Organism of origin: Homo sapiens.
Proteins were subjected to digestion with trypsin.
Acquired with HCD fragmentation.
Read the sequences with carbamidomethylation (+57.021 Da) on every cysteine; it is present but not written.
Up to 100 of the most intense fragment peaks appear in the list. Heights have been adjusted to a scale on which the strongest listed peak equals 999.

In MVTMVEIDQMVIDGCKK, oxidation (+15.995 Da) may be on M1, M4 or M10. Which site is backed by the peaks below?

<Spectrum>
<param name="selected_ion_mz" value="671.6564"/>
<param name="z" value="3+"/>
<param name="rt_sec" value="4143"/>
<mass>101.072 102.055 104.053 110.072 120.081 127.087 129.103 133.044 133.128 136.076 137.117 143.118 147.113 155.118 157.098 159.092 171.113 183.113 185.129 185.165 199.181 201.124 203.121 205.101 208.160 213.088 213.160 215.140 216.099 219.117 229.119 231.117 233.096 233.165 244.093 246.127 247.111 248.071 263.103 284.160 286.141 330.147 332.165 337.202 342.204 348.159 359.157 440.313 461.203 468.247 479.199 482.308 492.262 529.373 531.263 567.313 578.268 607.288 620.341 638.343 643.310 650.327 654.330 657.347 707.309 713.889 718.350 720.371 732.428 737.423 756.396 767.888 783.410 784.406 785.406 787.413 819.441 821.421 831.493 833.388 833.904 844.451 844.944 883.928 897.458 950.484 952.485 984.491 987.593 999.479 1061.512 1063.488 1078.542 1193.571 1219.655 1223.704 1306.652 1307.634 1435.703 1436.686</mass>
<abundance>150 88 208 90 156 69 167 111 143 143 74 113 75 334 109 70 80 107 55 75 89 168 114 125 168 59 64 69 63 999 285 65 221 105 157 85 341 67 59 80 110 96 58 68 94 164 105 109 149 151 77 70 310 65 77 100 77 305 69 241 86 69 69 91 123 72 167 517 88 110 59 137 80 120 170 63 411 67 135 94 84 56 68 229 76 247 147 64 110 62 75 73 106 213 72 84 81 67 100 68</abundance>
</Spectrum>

The location is M1: M[+15.9949]VTMVEIDQMVIDGCKK. M1, not M4, is consistent with b_2 at 247.111, b_3 at 348.159 and y_15++ at 883.928. M1 accounts for b_2 at 247.111, y_15++ at 883.928 and y_8 at 950.484, which M10 cannot do.

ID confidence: very strong
Interpreted peaks: 101.07 = imm. Q, 102.06 = imm. E, 104.05 = imm. M, 129.10 = y_1-H2O, 133.04 = imm. C(cam), 147.11 = y_1, 183.11 = b_2-CH4SO, 185.17 = int VI-CO, 201.12 = int VT, 203.12 = int MV-CO, 205.10 = int TM-CO, 213.16 = int VI, 216.10 = int DQ-CO, 219.12 = a_2, 229.12 = int VE, 231.12 = int MV, 233.10 = int TM, 244.09 = int DQ, 247.11 = b_2, 284.16 = b_3-CH4SO, 286.14 = int IDG, 330.15 = b_3-H2O, 332.17 = int VTM, 342.20 = int VEI, 348.16 = b_3, 479.20 = b_4, 492.26 = y_4, 531.26 = y_9-NH3++, 578.27 = b_5, 607.29 = y_5, 643.31 = b_6-CH4SO, 650.33 = precursor-CH4SO+++, 707.31 = b_6, 718.35 = y_12++, 720.37 = y_6, 756.40 = b_7-CH4SO, 767.89 = y_13++, 819.44 = y_7, 883.93 = y_15++, 950.48 = y_8, 999.48 = b_9-CH4SO, 1061.51 = y_9-NH3, 1063.49 = b_9, 1078.54 = y_9, 1193.57 = y_10, 1306.65 = y_11, 1435.70 = y_12